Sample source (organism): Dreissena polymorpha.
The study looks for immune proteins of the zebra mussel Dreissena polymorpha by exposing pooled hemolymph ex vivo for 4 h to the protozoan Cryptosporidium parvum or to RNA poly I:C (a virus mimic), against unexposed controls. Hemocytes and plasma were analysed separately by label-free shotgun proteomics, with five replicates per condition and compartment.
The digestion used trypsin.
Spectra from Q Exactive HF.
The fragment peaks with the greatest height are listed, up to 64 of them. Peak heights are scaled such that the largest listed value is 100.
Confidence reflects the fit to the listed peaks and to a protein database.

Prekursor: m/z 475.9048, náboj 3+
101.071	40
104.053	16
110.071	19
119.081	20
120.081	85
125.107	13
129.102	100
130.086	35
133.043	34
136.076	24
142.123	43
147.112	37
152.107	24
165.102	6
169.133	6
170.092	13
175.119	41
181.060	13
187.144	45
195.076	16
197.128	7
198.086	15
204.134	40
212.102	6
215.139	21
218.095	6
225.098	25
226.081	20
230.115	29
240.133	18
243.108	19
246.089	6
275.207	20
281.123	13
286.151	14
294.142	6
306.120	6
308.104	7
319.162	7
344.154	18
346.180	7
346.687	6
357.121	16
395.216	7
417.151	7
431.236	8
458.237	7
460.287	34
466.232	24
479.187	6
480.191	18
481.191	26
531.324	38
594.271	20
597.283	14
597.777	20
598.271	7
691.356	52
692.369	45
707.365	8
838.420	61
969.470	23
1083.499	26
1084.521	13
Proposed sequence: LTQNMFC(cam)AGQKK - very strong, 99%
Mods: carbamidomethylation on C7
Calculated monoisotopic mass: 1424.6904 Da
Protein match: Uncharacterized protein (DPMN_121836, A0A9D4GNJ1)
Location: 357-368
Residues the ladder does not order: L1-T2, G9-Q10
Matched peaks: {"101.071": "imm Q", "104.053": "imm M", "120.081": "imm F", "129.102": "y1-H2O+", "130.086": "y1-NH3+", "133.043": "imm C(cam)", "147.112": "y1+", "187.144": "a2+", "197.128": "b2-H2O+", "215.139": "b2+", "275.207": "y2+", "344.154": "internal-TQN", "346.180": "y6++", "417.151": "internal-C(cam)AGQ", "460.287": "y4+", "531.324": "y5+", "597.777": "y10-NH3++", "691.356": "y6+", "838.420": "y7+", "969.470": "y8+", "1083.499": "y9+"}